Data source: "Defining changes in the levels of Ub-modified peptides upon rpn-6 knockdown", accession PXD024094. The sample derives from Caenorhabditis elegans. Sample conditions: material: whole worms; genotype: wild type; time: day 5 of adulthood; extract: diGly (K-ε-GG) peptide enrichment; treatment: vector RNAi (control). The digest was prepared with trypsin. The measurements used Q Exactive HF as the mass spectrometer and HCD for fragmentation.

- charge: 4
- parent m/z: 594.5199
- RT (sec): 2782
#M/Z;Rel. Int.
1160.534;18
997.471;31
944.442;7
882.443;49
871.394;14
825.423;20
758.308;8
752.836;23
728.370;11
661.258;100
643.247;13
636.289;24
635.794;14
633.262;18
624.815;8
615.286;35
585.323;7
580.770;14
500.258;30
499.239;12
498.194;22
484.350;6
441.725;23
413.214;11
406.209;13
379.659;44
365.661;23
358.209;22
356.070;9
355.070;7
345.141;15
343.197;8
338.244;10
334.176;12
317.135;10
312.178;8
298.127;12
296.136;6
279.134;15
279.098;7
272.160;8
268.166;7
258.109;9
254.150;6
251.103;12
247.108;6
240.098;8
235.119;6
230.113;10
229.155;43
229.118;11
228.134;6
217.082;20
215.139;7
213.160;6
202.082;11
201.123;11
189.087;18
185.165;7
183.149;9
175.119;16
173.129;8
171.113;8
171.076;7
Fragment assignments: 175.119 y1 +R | 312.178 y2 +H | 500.258 y4 +ST | 615.286 y5 +D | 728.370 y6 +L | 825.423 y7 +P | 413.214 y7++ | 882.443 y8 +G | 441.725 y8++ | 997.471 y9 +D | 499.239 y9++ | 1160.534 y10 +Y | 580.770 y10++ | 752.836 y13++ +SEQ | 296.136 b3 +SAH | 498.194 b5 +SD | 661.258 b6 +Y | 758.308 b7 +P | 379.659 b7++ | 871.394 b8 +I | 635.794 y11-H2O++ | 636.289 y11-NH3++ | 643.247 b6-H2O | 633.262 a6 | 171.076 internal ST-H2O | 173.129 internal IS-CO | 189.087 internal ST | 201.123 internal IS | 217.082 internal SE | 229.118 internal LD | 230.113 internal EQ-CO | 240.098 internal EQ-H2O | 251.103 internal DY-CO | 258.109 internal EQ | 268.166 internal GPL | 279.098 internal DY | 345.141 internal SEQ
Candidate: SAHSDYPISEQYDGPLDSTHR [near certain]
Elemental formula: C101H147N29O38
Monoisotopic mass: 2374.0462 Da
Precursor error: +1.8 ppm
Bond coverage: 14 of 20
Observed mass: 2374.050 Da
Specificity: one end was not made by the enzyme
Residues the ladder does not order: S1-H3, S4-D5, S9-Q11, S18-T19